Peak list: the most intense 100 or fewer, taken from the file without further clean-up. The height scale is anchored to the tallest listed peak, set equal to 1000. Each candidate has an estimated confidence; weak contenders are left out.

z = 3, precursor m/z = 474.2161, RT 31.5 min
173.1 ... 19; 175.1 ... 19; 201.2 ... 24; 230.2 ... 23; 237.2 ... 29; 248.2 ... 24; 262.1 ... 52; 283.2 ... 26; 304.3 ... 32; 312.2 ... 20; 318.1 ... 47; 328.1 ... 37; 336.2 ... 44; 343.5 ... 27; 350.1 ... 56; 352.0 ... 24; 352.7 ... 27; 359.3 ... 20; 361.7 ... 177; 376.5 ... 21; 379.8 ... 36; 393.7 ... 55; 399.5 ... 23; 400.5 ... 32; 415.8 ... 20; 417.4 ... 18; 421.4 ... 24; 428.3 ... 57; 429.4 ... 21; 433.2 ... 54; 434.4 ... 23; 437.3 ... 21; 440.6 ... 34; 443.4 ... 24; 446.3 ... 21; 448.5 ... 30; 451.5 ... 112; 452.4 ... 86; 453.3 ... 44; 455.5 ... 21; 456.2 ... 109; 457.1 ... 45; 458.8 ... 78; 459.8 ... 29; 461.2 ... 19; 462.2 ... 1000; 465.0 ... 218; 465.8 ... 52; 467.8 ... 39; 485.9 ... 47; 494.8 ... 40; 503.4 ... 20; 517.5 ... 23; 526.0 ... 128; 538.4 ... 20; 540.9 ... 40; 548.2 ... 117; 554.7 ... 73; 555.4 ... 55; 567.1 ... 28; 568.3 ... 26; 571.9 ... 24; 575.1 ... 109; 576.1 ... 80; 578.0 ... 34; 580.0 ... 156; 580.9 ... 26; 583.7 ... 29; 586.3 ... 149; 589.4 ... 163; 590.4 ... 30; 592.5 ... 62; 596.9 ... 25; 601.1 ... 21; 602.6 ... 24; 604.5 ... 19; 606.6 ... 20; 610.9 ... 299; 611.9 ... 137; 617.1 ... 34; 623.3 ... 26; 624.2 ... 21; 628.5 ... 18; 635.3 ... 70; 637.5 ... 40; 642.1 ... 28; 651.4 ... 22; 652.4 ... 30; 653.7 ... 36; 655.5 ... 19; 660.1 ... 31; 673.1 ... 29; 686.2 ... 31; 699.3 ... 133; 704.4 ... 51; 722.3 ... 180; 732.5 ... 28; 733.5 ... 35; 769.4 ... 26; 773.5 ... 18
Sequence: VHDSFISSDEER
Probability correct: 99%
Theoretical neutral mass: 1419.6266 Da
Mass error: -0.1 ppm
Explained intensity: 15%
Bond coverage: 7 of 11
Protein match: NAD kinase (nadK, A6QFL7)
Order not shown by the fragments: V1-H2, D3-F5
What each peak is: y1 = 175.1, b2 = 237.2, y6^2 = 361.7, y3 = 433.2, y4 = 548.2, b5 = 586.3, y5 = 635.3, b6 = 699.3, y6 = 722.3

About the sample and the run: Source species: Staphylococcus aureus subsp. aureus str. Newman. Experimental condition: strain: Newman; material: cells; medium: chemically defined medium without methionine; treatment: methionine addition after methionine deprivation; dose: 10 mM methionine; time: 240 min after methionine addition; method: Orbitrap Elite, label-free. Protease used: trypsin. Fragmentation mode: CID. Fragment tolerance: 0.5 m/z.